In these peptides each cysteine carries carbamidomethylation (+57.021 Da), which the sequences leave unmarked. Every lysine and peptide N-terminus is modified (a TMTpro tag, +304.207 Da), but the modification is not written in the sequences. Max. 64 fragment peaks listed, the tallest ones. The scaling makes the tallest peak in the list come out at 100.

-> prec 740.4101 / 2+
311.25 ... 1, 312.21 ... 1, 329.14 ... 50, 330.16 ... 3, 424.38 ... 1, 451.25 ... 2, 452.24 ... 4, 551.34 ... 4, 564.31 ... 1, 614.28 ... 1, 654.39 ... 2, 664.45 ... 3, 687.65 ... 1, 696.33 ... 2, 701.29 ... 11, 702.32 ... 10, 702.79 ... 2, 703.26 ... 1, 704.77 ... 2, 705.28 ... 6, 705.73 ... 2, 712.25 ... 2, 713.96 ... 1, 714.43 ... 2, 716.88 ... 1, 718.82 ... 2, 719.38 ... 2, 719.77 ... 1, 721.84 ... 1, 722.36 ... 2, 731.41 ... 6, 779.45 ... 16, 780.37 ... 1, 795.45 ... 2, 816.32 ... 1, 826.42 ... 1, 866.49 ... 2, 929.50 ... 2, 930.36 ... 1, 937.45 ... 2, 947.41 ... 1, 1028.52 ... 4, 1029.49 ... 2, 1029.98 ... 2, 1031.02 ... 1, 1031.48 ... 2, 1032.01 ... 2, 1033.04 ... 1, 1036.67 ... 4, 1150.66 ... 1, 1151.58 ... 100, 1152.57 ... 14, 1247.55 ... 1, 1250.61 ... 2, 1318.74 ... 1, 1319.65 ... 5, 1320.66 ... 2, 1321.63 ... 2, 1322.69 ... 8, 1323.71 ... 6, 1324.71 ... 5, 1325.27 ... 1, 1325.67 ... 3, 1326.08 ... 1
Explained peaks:
329.14  y3
701.29  y7
1028.52  y10
452.24  b1
551.34  b2
664.45  b3
779.45  b4
937.45  b6
1036.67  b7
1151.58  b8
731.41  parent-H2O++
780.37  b4 13C
1029.49  y10 13C
1152.57  b8 13C
Best match: FVLDSAVDPGR, probability 99%
Chemical formula: C60[13C]7H107N15[15N]2O20
Monoisotopic mass: 1478.8054 Da
Explained intensity: 67%
Cleavages seen: 7 of 10
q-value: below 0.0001
Species: Streptomyces formicae
Observed mass: 1478.806 Da
Residues the ladder does not order: S5-A6, P9-R11

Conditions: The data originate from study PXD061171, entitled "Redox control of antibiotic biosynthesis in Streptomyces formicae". Species: Streptomyces formicae. Experimental condition: material: whole-cell biomass; medium: SFM agar; time: 5 days growth. Enzymatic digestion was performed using trypsin. Instrument: Orbitrap Eclipse; fragmentation: CID. Fragment m/z values are accurate only to about 0.5.